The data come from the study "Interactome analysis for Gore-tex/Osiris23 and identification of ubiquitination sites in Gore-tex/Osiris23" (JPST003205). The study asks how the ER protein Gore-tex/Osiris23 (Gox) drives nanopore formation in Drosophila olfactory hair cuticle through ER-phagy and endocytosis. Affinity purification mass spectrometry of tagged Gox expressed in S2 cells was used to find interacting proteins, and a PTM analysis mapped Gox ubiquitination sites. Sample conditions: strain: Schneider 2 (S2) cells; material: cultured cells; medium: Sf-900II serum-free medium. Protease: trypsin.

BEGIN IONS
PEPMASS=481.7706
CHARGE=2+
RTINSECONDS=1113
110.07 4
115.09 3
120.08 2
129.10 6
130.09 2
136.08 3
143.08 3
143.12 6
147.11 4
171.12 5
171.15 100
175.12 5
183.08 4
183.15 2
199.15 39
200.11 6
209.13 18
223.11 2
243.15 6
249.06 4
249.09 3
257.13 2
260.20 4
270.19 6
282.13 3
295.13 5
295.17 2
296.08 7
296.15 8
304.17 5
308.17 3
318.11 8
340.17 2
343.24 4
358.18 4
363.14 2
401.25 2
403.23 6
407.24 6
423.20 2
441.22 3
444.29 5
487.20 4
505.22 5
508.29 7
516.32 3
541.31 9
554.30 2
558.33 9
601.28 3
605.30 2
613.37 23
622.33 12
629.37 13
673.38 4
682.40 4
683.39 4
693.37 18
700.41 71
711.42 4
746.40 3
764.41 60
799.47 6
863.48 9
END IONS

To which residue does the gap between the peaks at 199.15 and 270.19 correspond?
The residue matching the gap of 71.04 is alanine (A), residue mass 71.04.

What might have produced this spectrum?
VVAANTM[Oxidation]LK (confidence 99%)

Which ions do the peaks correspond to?
- a2, 171.15
- y7-CH4SO, 700.41
- y7, 764.41
- b2, 199.15
- y6, 693.37
- y6-CH4SO, 629.37
- y5, 622.33
- y5-CH4SO, 558.33
- y8, 863.48
- y4, 508.29
- y8-CH4SO, 799.47
- y3, 407.24
- internal VA-CO, 143.12
- b3, 270.19
- y1-H2O, 129.10
- y4-CH4SO, 444.29
- internal VA, 171.12
- y2, 260.20
- internal AANT, 358.18
- y3-CH4SO, 343.24
- y1, 147.11
- y7-H2O, 746.40
- internal AA, 143.08
- internal AA-CO, 115.09
- internal TM[Oxidation], 249.09
- internal NTM[Oxidation], 363.14
- y1-NH3, 130.09
- internal AAN, 257.13
- y5-NH3, 605.30

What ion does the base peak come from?
That's a2 at m/z 171.15, in other words the first 2 residues (VV), charge 1+, minus CO.

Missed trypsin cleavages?
None were missed.